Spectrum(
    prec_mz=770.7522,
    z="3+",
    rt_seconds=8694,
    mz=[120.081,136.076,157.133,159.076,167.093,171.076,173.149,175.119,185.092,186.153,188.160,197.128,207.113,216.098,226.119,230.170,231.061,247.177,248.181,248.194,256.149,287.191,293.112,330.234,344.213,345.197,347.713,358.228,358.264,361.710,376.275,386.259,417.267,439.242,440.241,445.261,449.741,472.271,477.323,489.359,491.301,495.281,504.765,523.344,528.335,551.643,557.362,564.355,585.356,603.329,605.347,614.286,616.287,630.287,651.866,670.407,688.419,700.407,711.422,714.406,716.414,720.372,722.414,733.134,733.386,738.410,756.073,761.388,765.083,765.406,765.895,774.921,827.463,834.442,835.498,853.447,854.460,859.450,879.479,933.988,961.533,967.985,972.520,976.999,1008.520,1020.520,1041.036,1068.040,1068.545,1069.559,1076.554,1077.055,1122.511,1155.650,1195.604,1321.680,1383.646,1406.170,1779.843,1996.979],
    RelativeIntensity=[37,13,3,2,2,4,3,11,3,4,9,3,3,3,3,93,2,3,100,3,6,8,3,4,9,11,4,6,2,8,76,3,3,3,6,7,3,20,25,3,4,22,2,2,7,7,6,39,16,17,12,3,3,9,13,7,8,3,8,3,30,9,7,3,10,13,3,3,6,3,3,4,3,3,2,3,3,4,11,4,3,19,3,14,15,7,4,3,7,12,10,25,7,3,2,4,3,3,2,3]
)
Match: (tmt)-GASTGIYEALELRDNDK(tmt)
Reliability: 99%
Formula: C94[13C]8H166N24[15N]2O34
Explained intensity: 39%
Organism: Homo sapiens
Observed mass: 2309.235 Da
Order taken from the database: T4-G5, A9-E11, L12-R13
Fragment ions:
y1: 376.275
y2: 491.301
y3: 605.347
y4: 720.372
y6 2+: 495.281
y9 2+: 651.866
y12 2+: 854.460
b1: 287.191
b2: 358.228
b3: 445.261
b5: 603.329
b6: 716.414
b7: 879.479
b8: 1008.520
b11: 1321.680
b14 2+: 853.447
b16 2+: 967.985
y1-H2O: 358.264
y5-NH3: 859.450
a2: 330.234
a3: 417.267
a6: 688.419
imm. Y: 136.076
whole tag: 230.170

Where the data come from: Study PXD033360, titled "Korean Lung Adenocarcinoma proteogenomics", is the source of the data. Origin (species): Homo sapiens. Sample details: material: lung tissue; clinical group: never-smoker lung adenocarcinoma without EGFR or ALK alteration; extract: tryptic peptides, high-pH reversed-phase fraction, global proteome; fraction: 8. Proteolysis: trypsin. Spectra were acquired by HCD fragmentation; the instrument was Q Exactive.